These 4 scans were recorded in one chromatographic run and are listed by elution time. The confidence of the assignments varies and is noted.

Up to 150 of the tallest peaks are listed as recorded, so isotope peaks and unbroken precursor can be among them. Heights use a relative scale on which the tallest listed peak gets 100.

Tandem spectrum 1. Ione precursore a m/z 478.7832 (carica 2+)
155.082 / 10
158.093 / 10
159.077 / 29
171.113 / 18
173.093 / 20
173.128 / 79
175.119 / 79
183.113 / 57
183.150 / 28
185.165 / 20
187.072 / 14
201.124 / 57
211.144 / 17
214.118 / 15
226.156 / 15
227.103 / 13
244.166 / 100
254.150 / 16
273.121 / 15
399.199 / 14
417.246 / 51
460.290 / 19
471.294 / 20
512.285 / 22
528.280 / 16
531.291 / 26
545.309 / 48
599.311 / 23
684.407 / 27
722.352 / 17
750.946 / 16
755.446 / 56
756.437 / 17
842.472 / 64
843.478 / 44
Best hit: LSANVNLPK via the M+1 peak (secure, 99%)
Mods: none
Chemical formula: C42H74N12O13
Explained intensity: 62%
Cleavages seen: 6 of 8
Protein: PA domain-containing protein (THAPS_23616, B5YNU1)
Precursor neutral mass: 955.552 Da (M+1 peak)
Interpreted peaks: y2 (244.166), y4 (471.294), y6 (684.407), y7 (755.446), y8 (842.472), b2 (201.124), b6 (599.311), y2-18 (226.156), b2-18 (183.113), b3-18 (254.150), a2 (173.128), SA internal (159.077), LP-28 internal (183.150), LP internal (211.144), NV internal (214.118), SAN internal (273.121), ANVN internal (399.199), y8 iso1 (843.478)

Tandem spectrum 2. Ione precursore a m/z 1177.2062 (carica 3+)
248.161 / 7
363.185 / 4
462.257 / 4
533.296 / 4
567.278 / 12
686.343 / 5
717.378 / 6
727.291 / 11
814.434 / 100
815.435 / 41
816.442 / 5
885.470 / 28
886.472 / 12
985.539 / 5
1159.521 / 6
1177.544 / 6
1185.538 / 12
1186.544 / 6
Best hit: TSISPEVNDDTPPSADSGDVESNTEVAPPSAVDTK via the M+1 peak (uncertain, 60%)
Precursor neutral mass: 3528.597 Da (M+1 peak)
Interpreted peaks: y2 (248.161), y3 (363.185), y4 (462.257), y5 (533.296), y7 (717.378), y8 (814.434), y9 (885.470), y24^2 (1185.538), b11 (1159.521), PPSAVD internal (567.278), y8 iso1 (815.435), y8 iso2 (816.442), y9 iso1 (886.472)

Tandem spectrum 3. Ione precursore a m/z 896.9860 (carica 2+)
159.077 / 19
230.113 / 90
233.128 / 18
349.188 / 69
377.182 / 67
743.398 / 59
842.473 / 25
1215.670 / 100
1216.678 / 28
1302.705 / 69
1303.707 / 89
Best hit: TGAFISPYLVGTNNPIK via the M+1 peak (probable, 90%)
Mods: none
Chemical formula: C83H130N20O24
Explained intensity: 97%
Cleavages seen: 7 of 16
Protein: Transporter (THAPSDRAFT_31226, B8BQF2)
Precursor neutral mass: 1791.957 Da (M+1 peak)
Interpreted peaks: y7 (743.398), y8 (842.473), y11 (1215.670), y12 (1302.705), b2 (159.077), b3 (230.113), b4 (377.182), a4 (349.188), y11 iso1 (1216.678), y12 iso1 (1303.707)

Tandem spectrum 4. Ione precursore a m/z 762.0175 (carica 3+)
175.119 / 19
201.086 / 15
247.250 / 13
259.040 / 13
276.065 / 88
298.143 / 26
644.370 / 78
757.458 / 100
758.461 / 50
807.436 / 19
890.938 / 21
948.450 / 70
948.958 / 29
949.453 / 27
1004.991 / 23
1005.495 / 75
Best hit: DC[Carbamidomethyl]IDTANESADAEIIENLLR, carrying a sodium ion in place of a proton (+21.982 Da) at an undetermined site (uncertain, 40%)
Precursor neutral mass: 2283.031 Da
Interpreted peaks: y1 (175.119), y5 (644.370), y6 (757.458), y16^2 (890.938), y17^2 (948.450), y18^2 (1004.991), b2 (276.065), AE internal (201.086), y6 iso1 (758.461), y17^2 iso1 (948.958), y17^2 iso2 (949.453)

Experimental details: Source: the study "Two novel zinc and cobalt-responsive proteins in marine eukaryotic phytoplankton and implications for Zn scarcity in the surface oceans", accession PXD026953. The study asks how marine diatoms respond at the proteome level to scarce zinc and cobalt, and identifies two Zn/Co responsive proteins (ZCRP-A and ZCRP-B). In this dataset, Thalassiosira pseudonana cultures grown with added zinc (no cobalt) or with a range of added cobalt (no zinc) were analysed by label-free global proteomics. The sample: organism: Thalassiosira pseudonana; strain: CCMP1335; material: whole cells; treatment: cobalt added (no zinc); time: log phase; medium: EDTA-buffered trace metal seawater medium. Cleavage enzyme: trypsin. Which instrument? Q Exactive.